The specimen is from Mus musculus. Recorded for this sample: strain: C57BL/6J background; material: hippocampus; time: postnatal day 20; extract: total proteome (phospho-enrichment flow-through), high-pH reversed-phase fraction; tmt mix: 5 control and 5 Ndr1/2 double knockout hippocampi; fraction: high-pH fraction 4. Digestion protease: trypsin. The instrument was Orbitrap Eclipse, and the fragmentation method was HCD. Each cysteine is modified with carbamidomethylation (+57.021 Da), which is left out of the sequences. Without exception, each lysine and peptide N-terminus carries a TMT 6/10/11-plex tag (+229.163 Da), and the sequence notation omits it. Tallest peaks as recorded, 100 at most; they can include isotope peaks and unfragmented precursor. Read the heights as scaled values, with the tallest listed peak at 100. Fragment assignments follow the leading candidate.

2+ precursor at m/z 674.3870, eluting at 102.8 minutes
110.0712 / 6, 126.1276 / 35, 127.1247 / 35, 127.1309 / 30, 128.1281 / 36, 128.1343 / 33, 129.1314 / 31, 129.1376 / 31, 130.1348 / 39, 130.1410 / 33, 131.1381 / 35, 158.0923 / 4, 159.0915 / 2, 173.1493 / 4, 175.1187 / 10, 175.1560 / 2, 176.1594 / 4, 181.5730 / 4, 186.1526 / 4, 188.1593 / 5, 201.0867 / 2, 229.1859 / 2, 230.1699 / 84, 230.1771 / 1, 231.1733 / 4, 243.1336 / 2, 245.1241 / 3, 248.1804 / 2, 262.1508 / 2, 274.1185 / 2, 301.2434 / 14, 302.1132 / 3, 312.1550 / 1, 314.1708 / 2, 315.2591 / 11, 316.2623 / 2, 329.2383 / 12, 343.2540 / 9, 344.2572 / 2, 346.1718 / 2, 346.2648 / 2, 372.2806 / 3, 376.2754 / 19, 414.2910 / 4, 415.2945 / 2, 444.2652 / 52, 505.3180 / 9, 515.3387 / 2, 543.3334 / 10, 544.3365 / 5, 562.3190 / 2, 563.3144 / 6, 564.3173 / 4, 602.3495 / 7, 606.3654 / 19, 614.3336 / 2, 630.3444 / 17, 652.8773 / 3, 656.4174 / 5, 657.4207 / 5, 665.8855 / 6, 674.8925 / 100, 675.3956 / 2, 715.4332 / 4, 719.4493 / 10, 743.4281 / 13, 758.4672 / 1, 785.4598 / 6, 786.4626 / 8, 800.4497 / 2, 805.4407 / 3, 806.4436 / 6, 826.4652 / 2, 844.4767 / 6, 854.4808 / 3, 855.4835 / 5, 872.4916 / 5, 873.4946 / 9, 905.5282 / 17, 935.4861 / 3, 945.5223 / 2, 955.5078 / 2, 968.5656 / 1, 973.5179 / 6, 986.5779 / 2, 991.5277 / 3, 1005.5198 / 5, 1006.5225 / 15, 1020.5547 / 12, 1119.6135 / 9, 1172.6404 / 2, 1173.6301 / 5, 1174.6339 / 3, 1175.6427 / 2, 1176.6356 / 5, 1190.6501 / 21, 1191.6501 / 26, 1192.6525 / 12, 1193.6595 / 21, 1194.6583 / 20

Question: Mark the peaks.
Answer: 175.1187 = y1 +R; 262.1508 = y2 +S; 563.3144 = y5 +SLT; 805.4407 = y7 +LE; 1005.5198 = y9 +AE; 343.2540 = b1 +I; 414.2910 = b2 +A; 543.3334 = b3 +E; 656.4174 = b4 +L; 785.4598 = b5 +E; 872.4916 = b6 +S; 158.0923 = y1-NH3; 245.1241 = y2-NH3; 346.1718 = y3-NH3; 854.4808 = b6-H2O; 315.2591 = a1; 515.3387 = a3; 230.1699 = tag ion; 126.1276 = reporter ion; 127.1247 = reporter ion; 127.1309 = reporter ion; 128.1281 = reporter ion; 128.1343 = reporter ion; 129.1314 = reporter ion; 129.1376 = reporter ion; 130.1348 = reporter ion; 130.1410 = reporter ion; 131.1381 = reporter ion; 231.1733 = tag ion+i; 316.2623 = a1+i; 344.2572 = b1+i; 415.2945 = b2+i; 544.3365 = b3+i; 564.3173 = y5+i

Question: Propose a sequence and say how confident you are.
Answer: IAELESLTSR
Conf.: very high
Competing matches: none close

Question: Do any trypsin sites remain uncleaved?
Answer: No missed cleavages.

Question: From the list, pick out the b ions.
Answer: b1, b2, b3, b4, b5 and b6.